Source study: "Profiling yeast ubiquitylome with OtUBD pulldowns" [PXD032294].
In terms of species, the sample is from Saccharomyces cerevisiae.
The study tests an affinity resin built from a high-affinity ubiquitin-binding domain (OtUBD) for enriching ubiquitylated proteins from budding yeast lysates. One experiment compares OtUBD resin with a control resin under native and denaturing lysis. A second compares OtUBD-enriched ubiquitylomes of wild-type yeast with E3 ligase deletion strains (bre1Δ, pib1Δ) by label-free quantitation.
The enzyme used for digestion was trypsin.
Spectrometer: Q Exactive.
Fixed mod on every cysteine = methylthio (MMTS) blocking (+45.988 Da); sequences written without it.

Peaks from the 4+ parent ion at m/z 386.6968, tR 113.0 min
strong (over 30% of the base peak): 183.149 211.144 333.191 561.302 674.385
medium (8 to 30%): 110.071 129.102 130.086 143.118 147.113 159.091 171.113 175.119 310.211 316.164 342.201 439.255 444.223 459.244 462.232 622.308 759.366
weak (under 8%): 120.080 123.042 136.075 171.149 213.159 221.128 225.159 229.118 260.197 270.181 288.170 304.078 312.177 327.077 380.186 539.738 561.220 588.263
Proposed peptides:
1. VAVVPCGLHYFHR - 99%
Mods: only the fixed ones
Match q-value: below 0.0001
Species: Saccharomyces cerevisiae
Precursor neutral mass: 1542.758 Da
Order not fixed by the main ion series: V1-A2, C6-L8
Assigned peaks:
imm(H) 110.071
imm(F) 120.080
imm(Y) 136.075
a2 143.118
b2 171.113
y1 175.119
b3 270.181
PCG internal 304.078
y2 312.177
y5++ 380.186
y3 459.244
y8++ 539.738
y9++ 588.263
y4 622.308
y5 759.366